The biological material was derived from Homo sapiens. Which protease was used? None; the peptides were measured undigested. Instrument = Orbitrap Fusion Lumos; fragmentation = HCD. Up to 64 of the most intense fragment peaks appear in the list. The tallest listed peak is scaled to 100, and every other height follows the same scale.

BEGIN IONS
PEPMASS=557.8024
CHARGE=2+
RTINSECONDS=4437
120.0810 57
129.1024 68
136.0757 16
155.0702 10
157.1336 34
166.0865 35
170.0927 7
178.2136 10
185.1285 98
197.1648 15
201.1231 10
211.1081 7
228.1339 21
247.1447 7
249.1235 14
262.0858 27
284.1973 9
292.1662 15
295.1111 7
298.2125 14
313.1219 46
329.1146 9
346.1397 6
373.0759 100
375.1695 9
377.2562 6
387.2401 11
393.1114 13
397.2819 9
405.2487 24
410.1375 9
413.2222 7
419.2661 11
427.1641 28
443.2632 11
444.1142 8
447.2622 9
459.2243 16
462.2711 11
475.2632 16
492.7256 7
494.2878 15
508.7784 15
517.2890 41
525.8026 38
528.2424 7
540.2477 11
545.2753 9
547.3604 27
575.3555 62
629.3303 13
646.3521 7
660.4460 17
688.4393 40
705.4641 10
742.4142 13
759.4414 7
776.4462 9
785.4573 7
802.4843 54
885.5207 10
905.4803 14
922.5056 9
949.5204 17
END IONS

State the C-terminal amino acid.
It is phenylalanine (F).

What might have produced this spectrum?
* KYLGIINM[Oxidation]F: 99%

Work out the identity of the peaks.
b5 = 575.3555, Imm-F = 120.0810, b7 = 802.4843, y2 = 313.1219, b6 = 688.4393, precursor-CH4SO^2 = 525.8026, y1 = 166.0865, y3 = 427.1641, a5 = 547.3604, b3 = 405.2487, b8 = 949.5204, a6 = 660.4460, Imm-Y = 136.0757, b8^2 = 475.2632, b2 = 292.1662, y2-CH4SO = 249.1235, b4 = 462.2711, b3-H2O = 387.2401, y4 = 540.2477, b8-CH4SO = 885.5207, int. INM[Oxidation] = 375.1695, y3-NH3 = 410.1375, int. YLGI = 447.2622, y8-CH4SO = 922.5056, int. LGII = 397.2819, int. LGI = 284.1973, y7-CH4SO = 759.4414, b7-NH3 = 785.4573, y6-CH4SO = 646.3521, y2-H2O = 295.1111, a3 = 377.2562

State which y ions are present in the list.
y1, y2, y3 and y4.

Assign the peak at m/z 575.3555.
The ion b5 gives the peak at m/z 575.3555; it corresponds to the first 5 residues (KYLGI), charge 1+.

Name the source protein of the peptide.
C2 domain-containing protein 5 (C2CD5, Q86YS7), residues 890 to 898.